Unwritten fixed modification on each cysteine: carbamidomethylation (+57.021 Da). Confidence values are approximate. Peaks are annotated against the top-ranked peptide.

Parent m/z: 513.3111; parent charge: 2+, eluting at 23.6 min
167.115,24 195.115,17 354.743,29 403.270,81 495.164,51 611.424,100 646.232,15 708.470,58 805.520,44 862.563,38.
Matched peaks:
- 611.424: y5
- 708.470: y6 +P
- 354.743: y6^2
- 805.520: y7 +P
- 403.270: y7^2
- 862.563: y8 +G
- 195.115: internal PP
Hits: {"YGPPPLLLR": "99%"}
Modified residues: none
Molecular formula: C50H80N12O11
Matched intensity: 80%
Bonds covered: 4 of 8
Observed mass: 1024.608 Da
Peptide ends: one end was not made by the enzyme

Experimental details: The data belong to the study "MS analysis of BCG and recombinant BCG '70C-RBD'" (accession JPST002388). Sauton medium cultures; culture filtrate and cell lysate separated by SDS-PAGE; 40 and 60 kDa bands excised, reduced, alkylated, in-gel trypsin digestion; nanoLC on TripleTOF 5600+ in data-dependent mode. Experimental condition: organism: Mycobacterium bovis BCG; medium: Sauton medium; extract: SDS-PAGE gel band, in-gel trypsin digest. The proteins were cleaved with trypsin. The instrument in this experiment was TripleTOF 5600.